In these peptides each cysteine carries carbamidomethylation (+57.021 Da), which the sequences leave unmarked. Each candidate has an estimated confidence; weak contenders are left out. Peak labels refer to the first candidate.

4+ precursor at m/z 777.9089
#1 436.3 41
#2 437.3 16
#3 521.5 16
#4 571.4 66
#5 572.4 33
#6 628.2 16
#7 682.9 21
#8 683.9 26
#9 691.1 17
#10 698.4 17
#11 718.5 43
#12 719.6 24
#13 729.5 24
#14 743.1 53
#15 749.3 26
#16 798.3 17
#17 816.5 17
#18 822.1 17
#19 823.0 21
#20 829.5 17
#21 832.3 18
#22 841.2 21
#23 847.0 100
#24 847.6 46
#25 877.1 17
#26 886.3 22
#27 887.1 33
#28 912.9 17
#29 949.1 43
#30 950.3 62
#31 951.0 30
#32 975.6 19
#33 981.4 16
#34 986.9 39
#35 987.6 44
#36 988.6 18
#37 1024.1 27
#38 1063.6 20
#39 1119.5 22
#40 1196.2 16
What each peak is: 571.4 [y_5] | 718.5 [y_6] | 975.6 [y_8] | 729.5 [b_13++] | 886.3 [b_15++] | 950.3 [b_16++] | 1024.1 [b_17++] | 847.0 [b_21+++] | 949.1 [b_24+++] | 986.9 [b_25+++] | 829.5 [y_7-NH3] | 1196.2 [b_20++ or y_20-H2O++] | 572.4 [y_5 isotope] | 719.6 [y_6 isotope]
Putative IDs:
1. ILHGFK(+4)DQVGEDNWQQFSEQFPPLLK(+4), 0.99
Modifications: a SILAC label on K6 and a SILAC label on K26; Intensity explained: 46%; Backbone bonds with an ion: 9 of 25; Order not fixed by the main ion series: I1-N13, W14-Q15, E19-Q20, P22-L24

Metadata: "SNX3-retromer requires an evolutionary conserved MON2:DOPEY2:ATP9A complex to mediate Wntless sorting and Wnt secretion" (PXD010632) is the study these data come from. The sample under study is from Homo sapiens. Recorded for this sample: strain: RPE-1; material: cell lysate; extract: GFP nanotrap immunoprecipitation; silac channels: GFP (light), GFP-SNX3 (medium), GFP-SNX12 (heavy). The protein sample was treated with trypsin for digestion. Instrument: LTQ Orbitrap Velos; fragmentation: CID. Fragment masses are of low resolution, good to about 0.5 m/z.